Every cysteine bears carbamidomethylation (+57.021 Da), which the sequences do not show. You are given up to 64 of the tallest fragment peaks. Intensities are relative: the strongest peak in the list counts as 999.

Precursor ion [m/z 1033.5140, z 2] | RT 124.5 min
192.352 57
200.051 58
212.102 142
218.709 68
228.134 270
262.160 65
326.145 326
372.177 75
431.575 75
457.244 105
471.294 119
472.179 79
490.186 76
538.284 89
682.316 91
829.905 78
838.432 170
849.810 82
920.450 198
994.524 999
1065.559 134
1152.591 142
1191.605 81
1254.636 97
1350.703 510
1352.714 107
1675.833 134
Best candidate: INYPNNPTSAPPTLEFYK
Assignment confidence: fairly high
Chemical formula: C96H140N22O29
Calculated mass: 2065.0157 Da
Share of listed intensity explained: 66%
Bonds covered: 7 of 17
Organism: Aquifex aeolicus
Stretches of unproven order: I1-N2, P4-N6, P7-T8, P11-E15, F16-K18
Peak labels: y8 = 994.52, y12 = 1350.70, int PNN = 326.15, b2 = 228.13, y10 = 1152.59, int PN = 212.10, y9 = 1065.56, y15 = 1675.83, y3 = 457.24, int PPTLE = 538.28, y15-NH3 2+ = 829.91

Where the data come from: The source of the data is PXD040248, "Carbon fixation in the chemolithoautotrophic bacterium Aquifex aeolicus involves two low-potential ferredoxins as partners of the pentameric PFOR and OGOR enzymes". The material is from Aquifex aeolicus. Sample details: strain: VF5; material: cells; medium: SME mineral medium with thiosulfate under H2/CO2; time: late exponential phase; extract: total protein extract (5% SDS), S-Trap digestion. The protein sample was treated with trypsin for digestion. Instrument: Q Exactive (fragmentation by HCD).